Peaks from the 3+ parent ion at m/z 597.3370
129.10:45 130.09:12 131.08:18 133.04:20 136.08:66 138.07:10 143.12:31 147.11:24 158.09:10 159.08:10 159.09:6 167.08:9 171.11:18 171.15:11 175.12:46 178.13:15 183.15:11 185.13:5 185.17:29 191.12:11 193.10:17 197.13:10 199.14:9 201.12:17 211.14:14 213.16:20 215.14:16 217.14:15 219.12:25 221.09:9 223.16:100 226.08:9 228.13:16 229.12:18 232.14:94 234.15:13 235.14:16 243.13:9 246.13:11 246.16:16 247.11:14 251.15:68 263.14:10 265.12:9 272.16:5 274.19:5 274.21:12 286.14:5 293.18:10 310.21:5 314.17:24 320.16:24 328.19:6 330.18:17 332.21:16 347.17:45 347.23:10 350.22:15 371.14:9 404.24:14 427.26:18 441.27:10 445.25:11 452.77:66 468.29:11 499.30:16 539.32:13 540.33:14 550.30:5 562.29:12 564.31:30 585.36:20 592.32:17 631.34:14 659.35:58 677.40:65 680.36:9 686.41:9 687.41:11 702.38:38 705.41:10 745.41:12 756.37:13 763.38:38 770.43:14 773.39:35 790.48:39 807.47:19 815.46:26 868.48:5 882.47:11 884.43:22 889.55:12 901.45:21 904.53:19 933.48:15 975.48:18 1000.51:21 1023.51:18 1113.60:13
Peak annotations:
158.09	y1-NH3
175.12	y1
223.16	a2
232.14	y2
251.15	b2
314.17	internal-VVD
328.19	internal-VDL
330.18	y6²⁺
332.21	b3-H2O
347.17	y3
350.22	b3
427.26	internal-IVVD
441.27	internal-VDLI
562.29	y5
564.31	b5
659.35	y6
677.40	b6
756.37	y7-NH3
770.43	y14²⁺
773.39	y7
790.48	b7
884.43	y8-NH3
889.55	b8
901.45	y8
1000.51	y9
1113.60	y10
Best hit: HIVVDLIVQNPSKDGR, firm
Explained intensity: 41%; Bond coverage: 12 of 15; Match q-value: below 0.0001; Protein match: Aspartokinase (MXAN_3466, Q1D6R0); Observed mass: 1788.989 Da

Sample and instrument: Derived from Myxococcus xanthus DK 1622. Cells lysed in 2% SLS at 95 °C, reduced (TCEP), alkylated (iodoacetamide), acetone precipitated, trypsin digested, C18 desalted; nanoLC C18 120 min gradient on Q Exactive Plus, data-dependent MS/MS, label-free quantification (iBAQ). Digested with trypsin.